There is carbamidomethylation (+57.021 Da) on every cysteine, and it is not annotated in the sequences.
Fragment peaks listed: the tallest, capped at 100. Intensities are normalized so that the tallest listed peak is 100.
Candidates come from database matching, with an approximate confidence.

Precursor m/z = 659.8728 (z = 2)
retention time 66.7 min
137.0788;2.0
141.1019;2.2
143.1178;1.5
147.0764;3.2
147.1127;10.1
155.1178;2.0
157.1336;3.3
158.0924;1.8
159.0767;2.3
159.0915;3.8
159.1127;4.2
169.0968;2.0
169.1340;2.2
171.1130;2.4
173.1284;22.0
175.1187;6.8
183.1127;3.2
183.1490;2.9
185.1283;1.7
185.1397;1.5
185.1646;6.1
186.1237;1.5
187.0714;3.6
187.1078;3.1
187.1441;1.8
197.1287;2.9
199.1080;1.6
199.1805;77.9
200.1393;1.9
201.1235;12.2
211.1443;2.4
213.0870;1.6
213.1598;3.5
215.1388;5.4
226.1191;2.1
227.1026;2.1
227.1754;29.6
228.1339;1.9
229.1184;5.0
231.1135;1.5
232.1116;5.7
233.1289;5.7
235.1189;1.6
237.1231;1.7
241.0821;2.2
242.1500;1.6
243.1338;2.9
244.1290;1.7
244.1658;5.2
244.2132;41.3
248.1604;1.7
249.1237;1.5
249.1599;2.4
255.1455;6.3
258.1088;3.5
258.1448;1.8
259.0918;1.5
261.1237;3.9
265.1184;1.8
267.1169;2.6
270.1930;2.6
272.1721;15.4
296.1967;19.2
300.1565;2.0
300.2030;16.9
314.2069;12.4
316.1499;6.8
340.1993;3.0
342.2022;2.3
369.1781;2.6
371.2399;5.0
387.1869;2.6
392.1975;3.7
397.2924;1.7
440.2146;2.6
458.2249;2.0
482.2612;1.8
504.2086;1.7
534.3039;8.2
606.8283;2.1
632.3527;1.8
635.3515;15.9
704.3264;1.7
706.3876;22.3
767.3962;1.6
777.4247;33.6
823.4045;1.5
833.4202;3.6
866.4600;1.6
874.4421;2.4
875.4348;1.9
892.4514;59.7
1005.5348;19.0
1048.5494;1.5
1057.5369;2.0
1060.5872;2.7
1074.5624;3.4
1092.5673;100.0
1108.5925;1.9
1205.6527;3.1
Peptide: LISIDAATYVPR
Est. probability: 99%
Modifications: none; Formula: C60H99N15O18; Monoisotopic mass: 1317.7293 Da; Precursor mass error: +1.4 ppm; Share of listed intensity explained: 70%; Bonds covered: 11 of 11; Protein: Putative transcription enhancer protein (EHI_140650, C4M3N7); Position in protein: 918-929; Measured neutral mass: 1317.731 Da
Peak identities: [(158.0924, "y1-17"), (159.0767, "DA-28 internal"), (169.1340, "VP-28 internal"), (173.1284, "IS-28 internal"), (175.1187, "y1"), (183.1127, "IS-18 internal"), (187.0714, "DA internal"), (197.1287, "VP internal"), (199.1805, "a2"), (201.1235, "IS internal"), (226.1191, "AAT-18 internal"), (227.1754, "b2"), (229.1184, "ID internal"), (237.1231, "TY-28 internal"), (244.1290, "AAT internal"), (255.1455, "y2-17"), (258.1088, "DAA internal"), (265.1184, "TY internal"), (272.1721, "y2"), (296.1967, "b3-18"), (300.1565, "IDA internal"), (314.2069, "b3"), (316.1499, "SID internal"), (371.2399, "y3"), (387.1869, "SIDA internal"), (534.3039, "y4"), (635.3515, "y5"), (706.3876, "y6"), (777.4247, "y7"), (874.4421, "y8-18"), (892.4514, "y8"), (1005.5348, "y9"), (1074.5624, "y10-18"), (1092.5673, "y10"), (1205.6527, "y11")]

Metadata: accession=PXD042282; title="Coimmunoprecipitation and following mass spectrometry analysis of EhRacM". In terms of species, the sample is from Entamoeba histolytica HM-1:IMSS. Experimental condition: strain: HM-1:IMSS; material: trophozoites; genotype: empty vector (pEhEx-HA mock); treatment: DSP crosslinking; medium: BIS medium; extract: anti-HA co-immunoprecipitation eluate. Digestion protease: trypsin. The experiment used Orbitrap Fusion Lumos as its mass spectrometer.